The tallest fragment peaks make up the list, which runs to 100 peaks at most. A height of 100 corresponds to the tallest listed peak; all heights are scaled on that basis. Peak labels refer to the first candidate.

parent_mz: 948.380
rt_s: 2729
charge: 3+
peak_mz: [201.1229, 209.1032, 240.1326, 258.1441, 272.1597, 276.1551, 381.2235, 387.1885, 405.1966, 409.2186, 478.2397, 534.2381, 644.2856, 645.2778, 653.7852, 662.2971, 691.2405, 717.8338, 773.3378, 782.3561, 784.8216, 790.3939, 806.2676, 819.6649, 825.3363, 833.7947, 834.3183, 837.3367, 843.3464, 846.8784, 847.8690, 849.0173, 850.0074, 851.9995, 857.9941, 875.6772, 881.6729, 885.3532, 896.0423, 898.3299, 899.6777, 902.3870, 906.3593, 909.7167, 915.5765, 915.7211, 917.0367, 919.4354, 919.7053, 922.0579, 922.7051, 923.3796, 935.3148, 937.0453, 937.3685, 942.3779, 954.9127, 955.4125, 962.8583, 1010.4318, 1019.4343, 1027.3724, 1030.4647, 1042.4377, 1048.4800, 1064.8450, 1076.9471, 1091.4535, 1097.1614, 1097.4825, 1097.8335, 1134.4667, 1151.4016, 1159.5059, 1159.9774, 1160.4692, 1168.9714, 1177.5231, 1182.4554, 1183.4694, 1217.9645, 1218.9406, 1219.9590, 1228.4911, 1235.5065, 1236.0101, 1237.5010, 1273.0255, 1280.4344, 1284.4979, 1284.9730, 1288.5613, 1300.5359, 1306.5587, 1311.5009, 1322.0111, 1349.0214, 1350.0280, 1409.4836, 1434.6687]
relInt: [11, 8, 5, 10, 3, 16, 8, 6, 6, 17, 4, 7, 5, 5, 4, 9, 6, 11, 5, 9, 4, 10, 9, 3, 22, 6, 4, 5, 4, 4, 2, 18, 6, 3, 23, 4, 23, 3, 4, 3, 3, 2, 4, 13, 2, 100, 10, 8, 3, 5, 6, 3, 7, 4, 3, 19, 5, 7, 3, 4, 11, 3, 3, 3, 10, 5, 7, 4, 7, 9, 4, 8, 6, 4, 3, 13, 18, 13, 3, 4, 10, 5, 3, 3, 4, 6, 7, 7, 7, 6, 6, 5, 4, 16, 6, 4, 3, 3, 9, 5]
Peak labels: 276.1551 -> y2 +EK; 405.1966 -> y3 +E; 534.2381 -> y4 +E; 662.2971 -> y5 +Q; 790.3939 -> y6 +K; 919.4354 -> y7 +E; 1048.4800 -> y8 +E; 1177.5231 -> y9 +E; 1306.5587 -> y10 +E; 653.7852 -> y10++; 1434.6687 -> y11 +K; 717.8338 -> y11++; 782.3561 -> y12++ +E; 846.8784 -> y13++ +E; 954.9127 -> y15++ +SE; 1019.4343 -> y16++ +E; 1076.9471 -> y17++ +D; 1134.4667 -> y18++ +D; 1217.9645 -> y19++ +S[Phospho]; 857.9941 -> y20+++ +H; 1322.0111 -> y21++ +A; 881.6729 -> y21+++; 201.1229 -> b2 +SL; 272.1597 -> b3 +A; 409.2186 -> b4 +H; 691.2405 -> b6 +S[Phospho]D; 806.2676 -> b7 +D; 935.3148 -> b8 +E; 1151.4016 -> b10 +SE; 1280.4344 -> b11 +E; 1409.4836 -> b12 +E; 898.3299 -> b15++ +KEE; 962.8583 -> b16++ +E; 1027.3724 -> b17++ +E; 1219.9590 -> b20++ +KQE; 1284.4979 -> b21++ +E; 1349.0214 -> b22++ +E; 258.1441 -> y2-H2O; 387.1885 -> y3-H2O; 644.2856 -> y5-H2O; 645.2778 -> y5-NH3; 1030.4647 -> y8-H2O; 1159.5059 -> y9-H2O; 1288.5613 -> y10-H2O; 773.3378 -> y12-H2O++; 902.3870 -> y14-H2O++; 1010.4318 -> y16-H2O++; 1168.9714 -> y19-H3PO4++; 1237.5010 -> y20-H3PO4++; 1273.0255 -> y21-H3PO4++; 478.2397 -> b5-H3PO4; 837.3367 -> b8-H3PO4; 1182.4554 -> b11-H3PO4; 1311.5009 -> b12-H3PO4; 784.8216 -> b14-H3PO4++; 1042.4377 -> b18-H3PO4++; 1235.5065 -> b21-H3PO4++; 381.2235 -> a4; 915.7211 -> precursor-H3PO4+++; 942.3779 -> precursor-H2O+++; 209.1032 -> int. AH; 955.4125 -> y15++ 13C; 1236.0101 -> b21-H3PO4++ 13C
Candidate peptides: {"SLAHS[Phospho]DDESEEEKEEEEKQEEEK": "99%"}
Formula: C110H172N29O57P; Explained intensity: 73%; Bonds covered: 20 of 22

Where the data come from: Species: Arabidopsis thaliana. Recorded for this sample: material: seedling nuclei; time: 10 days old; genotype: DEK3 T313A-GFP (phospho-null); treatment: GFP immunoprecipitation; extract: anti-GFP pull-down of cross-linked nuclear extract. Proteins were subjected to digestion with trypsin. The spectra come from Q Exactive, and fragmentation was by HCD.